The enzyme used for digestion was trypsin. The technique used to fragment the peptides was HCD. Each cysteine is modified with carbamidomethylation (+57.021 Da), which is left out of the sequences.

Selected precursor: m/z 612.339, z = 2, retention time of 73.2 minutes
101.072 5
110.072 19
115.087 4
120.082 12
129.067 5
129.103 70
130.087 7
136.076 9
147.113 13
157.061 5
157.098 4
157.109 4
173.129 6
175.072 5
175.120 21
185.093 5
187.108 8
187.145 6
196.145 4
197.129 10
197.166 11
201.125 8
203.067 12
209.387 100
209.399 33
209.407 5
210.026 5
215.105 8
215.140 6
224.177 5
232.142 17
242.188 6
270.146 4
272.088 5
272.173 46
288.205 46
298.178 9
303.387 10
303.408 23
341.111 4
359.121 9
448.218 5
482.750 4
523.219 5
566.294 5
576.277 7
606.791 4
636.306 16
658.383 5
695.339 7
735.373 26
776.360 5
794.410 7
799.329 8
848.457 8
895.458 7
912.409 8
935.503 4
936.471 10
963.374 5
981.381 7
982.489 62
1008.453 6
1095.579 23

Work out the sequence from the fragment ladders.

Converting the precursor at m/z 612.339 (2+) to neutral mass gives 1222.663 Da.

y series, reading in from the C-terminus, initial value water plus a proton (19.018):
y1 175.120: +156.102 = R
y2 288.205: +113.085 = L/I
y4 566.294: +278.089 = maybe D + Y, or F + M, or M + M(+15.99); order not shown
y5 695.339: +129.045 = E
y6 794.410: +99.071 = V
y7 895.458: +101.048 = T
y8 982.489: +87.031 = S
y9 1095.579: +113.090 = L/I
Spacing between the final y ion and MH+: 128.09 = K

b ladder, read from the N-terminal end, beginning with a proton (1.007):
b2 242.188: +241.181 = maybe K + L/I; order not shown
b(n) 658.383: +416.195 = a gap (residues unknown)
b(n) 936.471: +278.088 = maybe D + Y, or M + M(+15.99); order not shown
From the final b ion to the full peptide (MH+, water subtracted): 269.19 = maybe L/I + R; order not shown

Partial sequence: KLSTVE<278.088>LR. L is written for L/I.

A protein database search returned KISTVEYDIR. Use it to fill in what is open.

The gap of 278.088 is YD, calculated 278.090.
The peptide's calculated mass is 1222.656 Da.

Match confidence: almost certain, 99%
Peak identities: 175.12 y1, 288.21 y2, 566.29 y4, 695.34 y5, 794.41 y6, 895.46 y7, 982.49 y8, 1095.58 y9, 242.19 b2, 658.38 b6, 936.47 b8, 157.11 y1-18, 224.18 b2-18, 136.08 Y immonium
Apparently also in the isolation window: SDSSLVLDCTK (2+), giving 147.11 y1, 203.07 b2, 523.22 y4, 636.31 y5, 735.37 y6, 848.46 y7